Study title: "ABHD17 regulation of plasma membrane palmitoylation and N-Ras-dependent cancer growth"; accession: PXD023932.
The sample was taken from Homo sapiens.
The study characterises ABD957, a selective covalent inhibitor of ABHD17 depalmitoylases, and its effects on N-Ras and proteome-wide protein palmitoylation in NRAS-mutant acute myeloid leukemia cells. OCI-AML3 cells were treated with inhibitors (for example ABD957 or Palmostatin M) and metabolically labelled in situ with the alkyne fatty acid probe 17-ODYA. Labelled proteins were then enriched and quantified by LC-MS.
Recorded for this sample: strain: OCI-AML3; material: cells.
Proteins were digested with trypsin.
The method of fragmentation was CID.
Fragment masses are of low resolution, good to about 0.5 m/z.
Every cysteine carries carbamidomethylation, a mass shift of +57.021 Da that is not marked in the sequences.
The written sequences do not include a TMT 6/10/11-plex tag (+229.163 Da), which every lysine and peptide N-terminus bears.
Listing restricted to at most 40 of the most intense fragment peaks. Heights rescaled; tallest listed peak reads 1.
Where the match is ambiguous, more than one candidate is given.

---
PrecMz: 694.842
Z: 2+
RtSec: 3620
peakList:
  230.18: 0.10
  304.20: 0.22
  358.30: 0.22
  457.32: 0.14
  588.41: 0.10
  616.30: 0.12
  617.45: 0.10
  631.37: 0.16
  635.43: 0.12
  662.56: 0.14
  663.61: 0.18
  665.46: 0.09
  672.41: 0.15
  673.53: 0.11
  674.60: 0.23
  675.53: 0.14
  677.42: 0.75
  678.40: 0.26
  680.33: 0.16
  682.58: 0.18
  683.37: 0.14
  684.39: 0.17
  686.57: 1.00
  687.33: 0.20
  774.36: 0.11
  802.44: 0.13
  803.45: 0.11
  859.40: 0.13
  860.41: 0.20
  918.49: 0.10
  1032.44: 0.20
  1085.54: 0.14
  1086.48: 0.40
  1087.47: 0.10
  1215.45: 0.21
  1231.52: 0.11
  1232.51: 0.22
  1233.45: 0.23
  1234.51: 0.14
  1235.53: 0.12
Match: QNGSWGPEER [0.99]
Modifications: only the fixed ones
Elemental formula: C56[13C]4H90N17[15N]O20
Theoretical neutral mass: 1387.6683 Da
Explained intensity: 16%
Bonds covered: 6 of 9
Ion assignments:
y2 304.20
b1 358.30
y7 860.41
b8 1085.54
b5 802.44
b6 859.40
b4 616.30
a4 588.41